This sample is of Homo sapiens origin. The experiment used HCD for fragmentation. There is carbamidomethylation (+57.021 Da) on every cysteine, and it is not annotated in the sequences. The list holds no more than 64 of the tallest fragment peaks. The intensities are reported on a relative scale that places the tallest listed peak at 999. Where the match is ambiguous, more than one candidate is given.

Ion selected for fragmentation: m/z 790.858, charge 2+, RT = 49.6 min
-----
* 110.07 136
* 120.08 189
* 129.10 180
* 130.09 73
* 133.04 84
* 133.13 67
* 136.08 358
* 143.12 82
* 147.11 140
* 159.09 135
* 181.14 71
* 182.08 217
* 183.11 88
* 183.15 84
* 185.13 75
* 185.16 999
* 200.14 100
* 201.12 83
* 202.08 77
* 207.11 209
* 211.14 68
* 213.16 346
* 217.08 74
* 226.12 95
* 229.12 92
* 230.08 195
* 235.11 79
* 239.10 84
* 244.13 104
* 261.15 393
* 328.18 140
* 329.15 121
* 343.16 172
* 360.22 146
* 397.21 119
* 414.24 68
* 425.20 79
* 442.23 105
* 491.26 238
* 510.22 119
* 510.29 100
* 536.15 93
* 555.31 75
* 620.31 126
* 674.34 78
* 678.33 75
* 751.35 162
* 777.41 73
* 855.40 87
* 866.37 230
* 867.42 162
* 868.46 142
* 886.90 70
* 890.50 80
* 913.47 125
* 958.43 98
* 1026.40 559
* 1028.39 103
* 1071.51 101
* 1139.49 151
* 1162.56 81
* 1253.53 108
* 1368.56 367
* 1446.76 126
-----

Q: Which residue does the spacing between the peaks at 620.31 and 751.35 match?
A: For a gap of 131.04, the match is methionine (M), with residue mass 131.04.

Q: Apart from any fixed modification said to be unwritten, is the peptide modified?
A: No, nothing to report.

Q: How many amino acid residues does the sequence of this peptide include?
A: The peptide has 13 residues.

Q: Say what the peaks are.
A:
147.11 → y1
261.15 → y2
360.22 → y3
491.26 → y4
620.31 → y5
751.35 → y6
866.37 → y7
1026.40 → y8
1139.49 → y9
1253.53 → y10
1368.56 → y11
213.16 → b2
328.18 → b3
442.23 → b4
555.31 → b5
129.10 → y1-H2O
130.09 → y1-NH3
244.13 → y2-NH3
425.20 → b4-NH3
185.16 → a2
414.24 → a4
202.08 → int(DN-CO)
230.08 → int(DN)
329.15 → int(VDN)
343.16 → int(DNL)
536.15 → int(CDME)
133.04 → imm C(cam)

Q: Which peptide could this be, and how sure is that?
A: LVDNLCDMEMVNK
Conf.: secure
Alternative assignments: none found

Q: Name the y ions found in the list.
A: y1, y2, y3, y4, y5, y6, y7, y8, y9, y10 and y11.